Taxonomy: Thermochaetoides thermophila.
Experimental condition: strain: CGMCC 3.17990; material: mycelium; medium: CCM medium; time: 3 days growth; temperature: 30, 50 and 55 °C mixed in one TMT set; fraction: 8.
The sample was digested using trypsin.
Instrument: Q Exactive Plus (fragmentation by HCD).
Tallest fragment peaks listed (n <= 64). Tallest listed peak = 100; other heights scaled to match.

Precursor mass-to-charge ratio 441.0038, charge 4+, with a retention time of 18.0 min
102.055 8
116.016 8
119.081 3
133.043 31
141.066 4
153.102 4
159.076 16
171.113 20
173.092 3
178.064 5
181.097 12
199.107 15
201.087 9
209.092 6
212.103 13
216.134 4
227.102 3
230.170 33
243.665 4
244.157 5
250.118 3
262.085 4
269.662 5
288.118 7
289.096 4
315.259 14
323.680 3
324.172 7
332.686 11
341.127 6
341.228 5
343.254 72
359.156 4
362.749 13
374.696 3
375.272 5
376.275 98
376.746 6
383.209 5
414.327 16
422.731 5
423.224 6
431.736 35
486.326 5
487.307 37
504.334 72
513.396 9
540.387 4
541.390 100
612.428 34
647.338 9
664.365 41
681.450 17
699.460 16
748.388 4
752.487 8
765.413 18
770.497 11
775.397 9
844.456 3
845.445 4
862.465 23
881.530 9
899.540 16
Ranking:
1. (+229.16)-LVVASAEPTC(+57.02)QK(+229.16): 99%
Modifications: a TMT 6/10/11-plex tag on the N-terminus, carbamidomethylation on C10 and a TMT 6/10/11-plex tag on K12 | Formula: C71[13C]8H135N17[15N]2O23S | Calculated monoisotopic mass: 1759.9908 Da | Mass error: -2.7 ppm | Intensity explained: 90% | Backbone bonds with an ion: 10 of 11 | Stretches of unproven order: none
Annotation: 376.275 y1; 504.334 y2; 664.365 y3; 332.686 y3(2+); 765.413 y4; 383.209 y4(2+); 862.465 y5; 431.736 y5(2+); 343.254 b1; 541.390 b3; 612.428 b4; 699.460 b5; 770.497 b6; 899.540 b7; 486.326 y2-H2O; 487.307 y2-NH3; 244.157 y2-NH3(2+); 647.338 y3-NH3; 324.172 y3-NH3(2+); 748.388 y4-NH3; 374.696 y4-NH3(2+); 844.456 y5-H2O; 845.445 y5-NH3; 422.731 y5-H2O(2+); 423.224 y5-NH3(2+); 681.450 b5-H2O; 752.487 b6-H2O; 881.530 b7-H2O; 315.259 a1; 414.327 a2; 513.396 a3; 141.066 int(AS-H2O); 159.076 int(AS); 171.113 int(VA); 173.092 int(AE-CO); 181.097 int(PT-H2O); 199.107 int(PT); 201.087 int(AE); 209.092 int(EP-H2O); 227.102 int(EP); 262.085 int(TC(+57.02)); 288.118 int(SAE); 289.096 int(C(+57.02)Q); 359.156 int(ASAE); 102.055 Imm-E; 133.043 Imm-C(cam); 230.170 intact tag